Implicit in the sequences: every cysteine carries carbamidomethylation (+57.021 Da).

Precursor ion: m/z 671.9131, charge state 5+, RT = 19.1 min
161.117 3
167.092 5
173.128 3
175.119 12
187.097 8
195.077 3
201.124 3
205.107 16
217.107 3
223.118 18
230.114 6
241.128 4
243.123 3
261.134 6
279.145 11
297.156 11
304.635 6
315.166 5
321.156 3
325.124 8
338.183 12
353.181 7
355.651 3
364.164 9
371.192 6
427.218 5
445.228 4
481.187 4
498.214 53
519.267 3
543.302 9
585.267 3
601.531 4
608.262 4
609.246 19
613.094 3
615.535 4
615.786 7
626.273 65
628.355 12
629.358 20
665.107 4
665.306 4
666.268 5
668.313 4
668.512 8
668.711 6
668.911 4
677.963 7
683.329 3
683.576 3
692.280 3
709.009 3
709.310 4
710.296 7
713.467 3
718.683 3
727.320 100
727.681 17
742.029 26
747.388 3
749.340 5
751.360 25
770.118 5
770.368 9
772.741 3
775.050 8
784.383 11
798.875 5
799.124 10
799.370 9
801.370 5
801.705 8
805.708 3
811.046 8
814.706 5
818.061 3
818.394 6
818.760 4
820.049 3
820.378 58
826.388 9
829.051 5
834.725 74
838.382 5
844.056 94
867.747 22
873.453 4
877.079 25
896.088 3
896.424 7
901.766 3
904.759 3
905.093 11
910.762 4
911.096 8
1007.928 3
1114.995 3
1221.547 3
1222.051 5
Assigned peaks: 173.13 [internal TV-CO], 175.12 [y_1], 201.12 [internal TV], 230.11 [internal TQ], 315.17 [internal TVGG], 321.16 [y_2-NH3], 338.18 [y_2], 355.65 [y_5-NH3 2+], 364.16 [y_5 2+], 481.19 [y_3-NH3], 498.21 [y_3], 608.26 [y_4-H2O], 609.25 [y_4-NH3], 626.27 [y_4], 668.31 [precursor-H2O 5+], 668.51 [precursor-NH3 5+], 668.71 [precursor-NH3 5+ isotope], 668.91 [precursor-NH3 5+ 2nd isotope], 677.96 [b_16 3+], 709.31 [y_5-H2O], 710.30 [y_5-NH3], 727.32 [y_5], 749.34 [b_18 3+], 801.37 [b_20 3+], 801.71 [b_20 3+ isotope], 818.06 [y_20 3+], 818.39 [y_20 3+ isotope], 820.38 [b_21 3+], 826.39 [y_6], 844.06 [b_22 3+], 877.08 [b_23 3+], 910.76 [b_24 3+], 911.10 [b_24 3+ isotope], 1007.93 [b_16-NH3 2+], 1115.00 [b_18-NH3 2+], 1221.55 [b_21-NH3 2+], 1222.05 [b_21-NH3 2+ isotope]
Possible identities:
#1 YDSRSGTHNMYREYRDLTVGGAVTQCYR (fairly confident)
Modifications: only the fixed ones; Calculated monoisotopic mass: 3354.5258 Da; Share of listed intensity explained: 53%; Bonds covered: 11 of 27; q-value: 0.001; Taxon: Drosophila melanogaster; Measured neutral mass: 3354.529 Da; Order not fixed by the main ion series: Y1-H8, N9-D16, L17-T18, V19-G20

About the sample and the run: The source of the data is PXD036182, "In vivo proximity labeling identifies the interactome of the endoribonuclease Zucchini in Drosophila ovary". The analysed material came from Drosophila melanogaster. The sample: material: ovary; genotype: transgenic Zucchini-TurboID; treatment: bait: Zucchini-TurboID; extract: streptavidin-enriched biotinylated peptides. Proteins were digested with trypsin. Mass spectrometer Orbitrap Eclipse, fragmentation HCD.